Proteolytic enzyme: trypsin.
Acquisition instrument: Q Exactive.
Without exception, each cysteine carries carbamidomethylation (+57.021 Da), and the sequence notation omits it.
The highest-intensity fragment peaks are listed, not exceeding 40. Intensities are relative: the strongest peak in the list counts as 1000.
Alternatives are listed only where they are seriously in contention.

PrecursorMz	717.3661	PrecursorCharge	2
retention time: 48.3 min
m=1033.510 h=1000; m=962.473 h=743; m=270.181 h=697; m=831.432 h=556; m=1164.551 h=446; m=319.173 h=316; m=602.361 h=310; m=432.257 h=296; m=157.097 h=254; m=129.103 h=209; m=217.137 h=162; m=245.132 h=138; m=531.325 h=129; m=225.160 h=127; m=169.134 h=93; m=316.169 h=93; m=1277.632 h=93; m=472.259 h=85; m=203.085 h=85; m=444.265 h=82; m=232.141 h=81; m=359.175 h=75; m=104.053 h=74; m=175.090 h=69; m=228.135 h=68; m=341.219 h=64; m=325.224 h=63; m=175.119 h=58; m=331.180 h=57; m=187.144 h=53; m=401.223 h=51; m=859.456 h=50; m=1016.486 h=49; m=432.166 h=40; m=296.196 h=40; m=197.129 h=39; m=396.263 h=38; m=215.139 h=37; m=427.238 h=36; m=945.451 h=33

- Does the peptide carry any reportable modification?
  Modifications to report: none.

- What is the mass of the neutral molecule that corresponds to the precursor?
  It is 1432.718 Da, since (m/z − 1.00728) × 2 gives that value.

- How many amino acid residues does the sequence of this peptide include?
  Number of residues: 14.

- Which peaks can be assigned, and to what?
  1033.510 -> y10; 962.473 -> y9; 270.181 -> b3; 831.432 -> y8; 1164.551 -> y11; 319.173 -> y3; 602.361 -> y6; 432.257 -> y4; 157.097 -> b2; 129.103 -> a2; 217.137 -> internal LM-CO; 245.132 -> internal LM; 531.325 -> y5; 316.169 -> internal LMA; 1277.632 -> y12; 472.259 -> b5; 203.085 -> internal MA; 444.265 -> a5; 232.141 -> y2; 104.053 -> imm(M); 175.090 -> internal MA-CO; 175.119 -> y1; 401.223 -> b4; 1016.486 -> y10-NH3; 945.451 -> y9-NH3

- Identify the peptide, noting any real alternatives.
  #1 GVLMAMNDAVISGR [very high]